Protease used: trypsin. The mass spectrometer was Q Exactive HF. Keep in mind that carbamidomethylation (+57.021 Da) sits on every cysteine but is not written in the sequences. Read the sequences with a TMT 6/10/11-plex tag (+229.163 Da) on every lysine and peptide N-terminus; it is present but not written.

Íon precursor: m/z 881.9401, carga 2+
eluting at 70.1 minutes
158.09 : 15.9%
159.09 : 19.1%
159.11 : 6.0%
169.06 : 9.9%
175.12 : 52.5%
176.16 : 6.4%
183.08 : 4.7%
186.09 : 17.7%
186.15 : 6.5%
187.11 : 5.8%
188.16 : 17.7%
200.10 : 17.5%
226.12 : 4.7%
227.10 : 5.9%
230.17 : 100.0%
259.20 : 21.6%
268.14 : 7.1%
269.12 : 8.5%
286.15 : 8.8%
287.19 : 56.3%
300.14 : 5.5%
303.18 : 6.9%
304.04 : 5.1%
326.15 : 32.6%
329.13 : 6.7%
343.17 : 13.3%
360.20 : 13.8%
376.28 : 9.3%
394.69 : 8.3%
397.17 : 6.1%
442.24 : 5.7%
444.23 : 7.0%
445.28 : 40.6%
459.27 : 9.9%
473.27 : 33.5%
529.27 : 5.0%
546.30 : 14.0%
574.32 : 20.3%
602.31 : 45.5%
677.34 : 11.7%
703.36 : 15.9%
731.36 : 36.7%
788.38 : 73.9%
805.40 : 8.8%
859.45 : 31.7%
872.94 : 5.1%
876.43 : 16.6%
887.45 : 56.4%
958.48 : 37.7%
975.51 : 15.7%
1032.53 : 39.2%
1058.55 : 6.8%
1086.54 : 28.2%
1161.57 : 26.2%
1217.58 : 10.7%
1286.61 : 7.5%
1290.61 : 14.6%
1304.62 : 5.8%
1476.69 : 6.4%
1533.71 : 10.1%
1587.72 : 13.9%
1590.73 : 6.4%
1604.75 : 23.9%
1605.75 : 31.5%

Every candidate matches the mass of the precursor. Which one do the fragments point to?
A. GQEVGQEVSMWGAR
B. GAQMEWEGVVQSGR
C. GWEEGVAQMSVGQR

Choose C, GWEEGVAQMSVGQR. The b and y ions that match come to 4 for A, 5 for B and 23 for C.

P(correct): 0.99
Ions assigned:
ion	m/z
y_1	175.12
y_2	303.18
y_3	360.20
y_4	459.27
y_5	546.30
y_6	677.34
y_7	805.40
y_8	876.43
y_9	975.51
y_10	1032.53
y_11	1161.57
y_12	1290.61
y_13	1476.69
b_1	287.19
b_2	473.27
b_3	602.31
b_4	731.36
b_5	788.38
b_6	887.45
b_7	958.48
b_8	1086.54
b_9	1217.58
b_10	1304.62
y_1-NH3	158.09
y_2-NH3	286.15
y_3-NH3	343.17
y_4-NH3	442.24
y_5-NH3	529.27
y_7-NH3^2	394.69
b_10-H2O	1286.61
a_1	259.20
a_2	445.28
a_3	574.32
a_4	703.36
a_6	859.45
a_8	1058.55
precursor-H2O^2	872.94
SV-CO internal	159.11
GQ internal	186.09
SV internal	187.11
AQ internal	200.10
imm. W	159.09
tag ion	230.17